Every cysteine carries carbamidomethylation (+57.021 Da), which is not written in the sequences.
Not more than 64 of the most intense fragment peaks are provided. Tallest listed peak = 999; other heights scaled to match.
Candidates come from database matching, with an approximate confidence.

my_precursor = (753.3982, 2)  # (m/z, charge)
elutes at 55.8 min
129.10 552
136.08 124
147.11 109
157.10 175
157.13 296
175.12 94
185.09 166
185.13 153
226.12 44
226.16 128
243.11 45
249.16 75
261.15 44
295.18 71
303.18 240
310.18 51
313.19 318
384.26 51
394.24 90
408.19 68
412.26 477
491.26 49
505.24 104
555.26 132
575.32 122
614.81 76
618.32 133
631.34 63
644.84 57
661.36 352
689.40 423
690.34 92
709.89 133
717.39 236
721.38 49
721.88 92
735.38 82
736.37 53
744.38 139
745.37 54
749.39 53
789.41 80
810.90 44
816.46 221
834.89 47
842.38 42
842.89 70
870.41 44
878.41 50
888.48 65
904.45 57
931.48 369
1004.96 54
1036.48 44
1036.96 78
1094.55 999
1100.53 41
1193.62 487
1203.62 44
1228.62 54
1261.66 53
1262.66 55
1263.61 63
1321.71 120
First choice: SPKVYDVVISDGAR - 0.99
Elemental formula: C66H108N18O22; Calculated monoisotopic mass: 1504.7886 Da; Error: -4.5 ppm; Intensity explained: 61%; Cleavages seen: 11 of 13; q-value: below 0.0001; Source protein: Galactokinase (galK, A0A412PBX2); Residues: 368-381; Species: Bacteroides intestinalis; Observed mass: 1504.782 Da
Fragment matches: 136.08 (immonium Y), 157.10 (a2), 175.12 (y1), 185.09 (b2), 226.16 (int. PK), 295.18 (b3-H2O), 303.18 (y3), 313.19 (b3), 384.26 (a4), 394.24 (b4-H2O), 412.26 (b4), 505.24 (y5), 575.32 (b5), 618.32 (y6), 661.36 (y12^2), 690.34 (b6), 709.89 (y13^2), 717.39 (y7), 789.41 (b7), 816.46 (y8), 888.48 (b8), 931.48 (y9), 1094.55 (y10), 1193.62 (y11), 1203.62 (b11), 1321.71 (y12)

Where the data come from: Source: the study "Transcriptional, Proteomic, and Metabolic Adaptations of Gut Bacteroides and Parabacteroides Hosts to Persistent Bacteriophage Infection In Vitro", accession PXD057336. The digestion used trypsin. Note that the data were acquired on Orbitrap Exploris 480 with HCD fragmentation.